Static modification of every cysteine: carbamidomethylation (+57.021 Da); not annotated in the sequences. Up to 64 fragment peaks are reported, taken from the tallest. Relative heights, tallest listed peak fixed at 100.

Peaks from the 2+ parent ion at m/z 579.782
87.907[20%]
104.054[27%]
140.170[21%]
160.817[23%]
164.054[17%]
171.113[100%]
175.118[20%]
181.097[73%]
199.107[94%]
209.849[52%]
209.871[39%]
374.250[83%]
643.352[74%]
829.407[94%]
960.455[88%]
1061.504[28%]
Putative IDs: {"PTMGEGPDKAR": "99%"}
Mods: none | Monoisotopic mass: 1157.5499 Da | Intensity explained: 80% | Bond coverage: 6 of 10 | Protein: Syntaxin binding protein 1 (STXBP1, A0ABI8ALC4) | Protein positions: 217-227 | Organism: Felis catus | Precursor neutral mass: 1157.549 Da | Cleavage: one end was not made by the enzyme | Stretches of unproven order: G4-E5, G6-D8, K9-A10
Interpreted peaks:
ion	m/z
immonium M	104.054
a2+	171.113
y1+	175.118
b2-H2O+	181.097
b2+	199.107
y3+	374.250
y6+	643.352
y8+	829.407
y9+	960.455
y10+	1061.504

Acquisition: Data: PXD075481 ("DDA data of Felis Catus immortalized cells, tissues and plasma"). The sample was obtained from Felis catus. Sample details: material: brain tissue; health: healthy. The peptides result from digestion with trypsin. Mass spectrometer: Q Exactive HF. Fragmentation method: HCD.